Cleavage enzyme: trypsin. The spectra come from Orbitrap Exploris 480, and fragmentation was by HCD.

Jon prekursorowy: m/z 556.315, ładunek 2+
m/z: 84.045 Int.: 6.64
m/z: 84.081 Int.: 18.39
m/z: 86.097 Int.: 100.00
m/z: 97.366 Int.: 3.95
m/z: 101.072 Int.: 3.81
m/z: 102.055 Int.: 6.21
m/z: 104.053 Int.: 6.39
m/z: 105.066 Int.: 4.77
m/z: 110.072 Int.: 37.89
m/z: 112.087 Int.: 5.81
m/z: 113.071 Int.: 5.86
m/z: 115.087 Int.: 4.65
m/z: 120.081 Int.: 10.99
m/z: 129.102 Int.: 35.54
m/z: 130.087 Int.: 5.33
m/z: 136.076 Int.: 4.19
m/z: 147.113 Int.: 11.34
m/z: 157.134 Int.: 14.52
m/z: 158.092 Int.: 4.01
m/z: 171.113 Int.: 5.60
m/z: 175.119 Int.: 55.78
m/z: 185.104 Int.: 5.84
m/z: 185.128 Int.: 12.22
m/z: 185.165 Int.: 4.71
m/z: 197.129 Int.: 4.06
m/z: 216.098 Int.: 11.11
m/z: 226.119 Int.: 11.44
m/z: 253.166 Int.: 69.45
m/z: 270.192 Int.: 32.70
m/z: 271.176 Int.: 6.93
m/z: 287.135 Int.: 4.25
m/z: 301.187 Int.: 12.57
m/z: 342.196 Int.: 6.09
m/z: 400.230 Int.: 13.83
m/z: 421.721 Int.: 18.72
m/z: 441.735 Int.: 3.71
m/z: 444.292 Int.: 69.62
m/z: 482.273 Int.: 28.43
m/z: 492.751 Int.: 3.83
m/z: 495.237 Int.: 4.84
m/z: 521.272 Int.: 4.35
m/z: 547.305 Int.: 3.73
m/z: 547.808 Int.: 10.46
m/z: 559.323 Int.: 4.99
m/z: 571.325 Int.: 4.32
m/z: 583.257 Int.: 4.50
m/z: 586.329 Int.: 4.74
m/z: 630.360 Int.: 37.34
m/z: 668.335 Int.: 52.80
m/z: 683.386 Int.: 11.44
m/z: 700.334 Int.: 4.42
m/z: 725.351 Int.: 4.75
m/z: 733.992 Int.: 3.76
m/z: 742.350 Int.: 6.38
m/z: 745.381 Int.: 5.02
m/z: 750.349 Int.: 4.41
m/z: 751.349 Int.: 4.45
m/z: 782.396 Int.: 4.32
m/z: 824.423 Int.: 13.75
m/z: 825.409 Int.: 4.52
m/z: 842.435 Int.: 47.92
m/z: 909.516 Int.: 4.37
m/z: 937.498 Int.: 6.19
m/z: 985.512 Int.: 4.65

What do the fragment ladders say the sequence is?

Precursor: m/z 556.315; charge: 2+; neutral mass: 1110.615 Da.

y fragments, read from the C-terminus, starting with one water and one proton (19.018):
y1 175.119: +156.101 = R
y? 444.292: +269.173 = a mass that would fit L/I + R
y? 559.323: +115.031 = perhaps D
y? 630.360: +71.037 = A
y? 745.381: +115.021 = D
y? 842.435: +97.054 = P
Spacing between the final y ion and MH+: 269.19 = a mass that would fit L/I + R

Beginning at a proton (1.007), read the b ions from the N-terminus:
b2 270.192: +269.185 = a mass that would fit L/I + R
b4 482.273: +212.081 = a mass that would fit D + P
b? 668.335: +186.062 = a mass that would fit W, or A + D, or E + G
b? 725.351: +57.016 = G
b? 824.423: +99.072 = V
From the final b ion to the whole peptide (MH+ minus water): 269.19 = a mass that would fit L/I + R

Given the precursor mass, the b ion at 824.423 and the y ion at 175.119 break bonds that are 113.09 apart: L/I

Reading, N- to C-terminus: [269.185 Da]PDA[115.031 Da]GVLR (unresolved stretches are given as masses). L is written for L/I.

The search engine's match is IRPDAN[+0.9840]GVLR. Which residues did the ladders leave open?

The gap of 269.185 is IR, calculated 269.185.
The gap of 115.031 is N[+0.9840], calculated 115.027.
Its calculated mass is 1110.615 Da, and the precursor gives 1110.615.

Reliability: 0.99
Peaks accounted for:
mz,ion
86.10,imm(L/I)
444.29,y4
253.17,b2-17
175.12,y1
668.34,b6
842.44,y8
630.36,y6
270.19,b2
482.27,b4
421.72,y8^2
824.42,b8
271.18,y2-17
112.09,imm(R-17)
745.38,y7
559.32,y5
725.35,b7
825.41,y8-17
158.09,y1-17
547.31,p-18^2